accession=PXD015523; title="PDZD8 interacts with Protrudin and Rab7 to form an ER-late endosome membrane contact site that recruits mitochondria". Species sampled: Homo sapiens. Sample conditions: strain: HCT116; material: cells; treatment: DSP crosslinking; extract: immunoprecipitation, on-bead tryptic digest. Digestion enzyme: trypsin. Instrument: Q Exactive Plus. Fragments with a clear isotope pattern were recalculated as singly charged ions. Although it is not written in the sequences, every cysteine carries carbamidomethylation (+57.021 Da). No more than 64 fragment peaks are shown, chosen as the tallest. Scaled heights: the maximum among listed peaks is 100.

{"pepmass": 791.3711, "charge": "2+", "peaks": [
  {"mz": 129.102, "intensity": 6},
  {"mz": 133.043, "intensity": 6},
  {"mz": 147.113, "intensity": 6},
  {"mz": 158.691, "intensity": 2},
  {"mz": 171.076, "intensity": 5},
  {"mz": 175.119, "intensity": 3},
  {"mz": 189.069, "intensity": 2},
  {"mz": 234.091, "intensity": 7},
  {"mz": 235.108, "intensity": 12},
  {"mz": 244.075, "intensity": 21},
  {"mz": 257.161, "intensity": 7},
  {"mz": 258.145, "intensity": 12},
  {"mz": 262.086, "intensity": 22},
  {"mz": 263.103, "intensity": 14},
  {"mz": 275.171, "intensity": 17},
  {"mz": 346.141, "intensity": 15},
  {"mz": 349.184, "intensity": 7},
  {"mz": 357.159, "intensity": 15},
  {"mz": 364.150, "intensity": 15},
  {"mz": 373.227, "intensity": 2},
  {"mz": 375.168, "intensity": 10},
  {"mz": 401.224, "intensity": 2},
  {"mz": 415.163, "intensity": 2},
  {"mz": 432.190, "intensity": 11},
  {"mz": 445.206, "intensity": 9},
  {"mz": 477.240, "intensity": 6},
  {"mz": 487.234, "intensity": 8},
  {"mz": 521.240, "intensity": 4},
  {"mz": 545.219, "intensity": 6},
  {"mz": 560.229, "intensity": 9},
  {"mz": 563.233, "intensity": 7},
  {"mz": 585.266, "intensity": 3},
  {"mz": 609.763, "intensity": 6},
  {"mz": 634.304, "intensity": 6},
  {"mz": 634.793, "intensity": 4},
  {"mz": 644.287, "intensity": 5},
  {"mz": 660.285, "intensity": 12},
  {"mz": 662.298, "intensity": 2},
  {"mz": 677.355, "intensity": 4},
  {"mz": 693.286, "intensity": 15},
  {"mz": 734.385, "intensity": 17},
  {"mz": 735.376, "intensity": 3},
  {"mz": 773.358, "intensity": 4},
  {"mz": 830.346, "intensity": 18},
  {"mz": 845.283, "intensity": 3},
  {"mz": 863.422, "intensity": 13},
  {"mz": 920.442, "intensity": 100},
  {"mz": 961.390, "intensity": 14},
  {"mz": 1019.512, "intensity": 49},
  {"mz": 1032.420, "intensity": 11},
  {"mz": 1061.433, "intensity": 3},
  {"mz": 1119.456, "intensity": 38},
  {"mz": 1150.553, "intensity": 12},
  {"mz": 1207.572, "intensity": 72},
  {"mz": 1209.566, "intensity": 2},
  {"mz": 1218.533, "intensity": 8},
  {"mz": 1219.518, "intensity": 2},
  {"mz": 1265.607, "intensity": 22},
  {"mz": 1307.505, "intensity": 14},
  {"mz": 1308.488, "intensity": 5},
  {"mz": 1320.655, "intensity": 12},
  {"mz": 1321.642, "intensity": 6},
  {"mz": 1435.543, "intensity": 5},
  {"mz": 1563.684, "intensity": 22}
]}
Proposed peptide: CTIGMVGEGSIQSSR - 0.99
Mods: only the fixed ones
Molecular formula: C62H108N20O24S2
Explained intensity: 57%
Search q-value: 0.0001
Protein match: Syntabulin (SYBU, Q9NX95)
Taxon: Homo sapiens
Order taken from the database: C1-T2, S10-I11
Interpreted peaks:
y1: 175.119
y3: 349.184
y4: 477.240
y6: 677.355
y7: 734.385
y8: 863.422
y9: 920.442
y10: 1019.512
y11: 1150.553
y12: 1207.572
y13: 1320.655
b2: 262.086
b3: 375.168
b4: 432.190
b5: 563.233
b6: 662.298
b2-H2O: 244.075
b3-H2O: 357.159
b5-H2O: 545.219
b6-H2O: 644.287
b8-H2O: 830.346
a1: 133.043
a2: 234.091
a6: 634.304
internal GM: 189.069
internal GSI: 258.145
internal IGMV: 401.224